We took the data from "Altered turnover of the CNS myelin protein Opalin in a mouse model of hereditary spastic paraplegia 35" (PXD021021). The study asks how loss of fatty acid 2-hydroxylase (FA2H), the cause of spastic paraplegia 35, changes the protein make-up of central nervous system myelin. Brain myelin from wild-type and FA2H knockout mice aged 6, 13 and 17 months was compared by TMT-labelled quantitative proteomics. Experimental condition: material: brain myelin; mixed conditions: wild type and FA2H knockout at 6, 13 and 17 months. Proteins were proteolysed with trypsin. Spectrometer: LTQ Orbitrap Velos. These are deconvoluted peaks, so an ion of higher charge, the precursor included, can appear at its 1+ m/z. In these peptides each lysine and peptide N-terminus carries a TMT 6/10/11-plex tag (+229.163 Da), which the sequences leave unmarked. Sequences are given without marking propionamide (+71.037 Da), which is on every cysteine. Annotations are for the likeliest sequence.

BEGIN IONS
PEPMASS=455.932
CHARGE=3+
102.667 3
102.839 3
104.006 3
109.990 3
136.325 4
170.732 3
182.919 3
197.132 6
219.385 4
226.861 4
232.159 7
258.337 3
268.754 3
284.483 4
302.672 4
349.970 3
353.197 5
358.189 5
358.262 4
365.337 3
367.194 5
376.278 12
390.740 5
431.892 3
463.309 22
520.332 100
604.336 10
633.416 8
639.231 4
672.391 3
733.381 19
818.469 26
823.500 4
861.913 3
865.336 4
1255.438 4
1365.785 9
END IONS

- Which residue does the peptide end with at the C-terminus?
  K (lysine).

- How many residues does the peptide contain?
  Residues: 9.

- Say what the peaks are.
  y1 (376.278); y2 (463.309); y2++ (232.159); y3 (520.332); y4 (633.416); b4 (604.336); b5 (733.381); parent (1365.785)

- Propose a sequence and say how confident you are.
  M(ox)LGGELGSK
Chance of being right: 99%
Other contenders: none found

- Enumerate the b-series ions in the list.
  b4 and b5.

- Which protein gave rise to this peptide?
  Fumarate hydratase, mitochondrial (Fh, P97807), residues 161 to 169.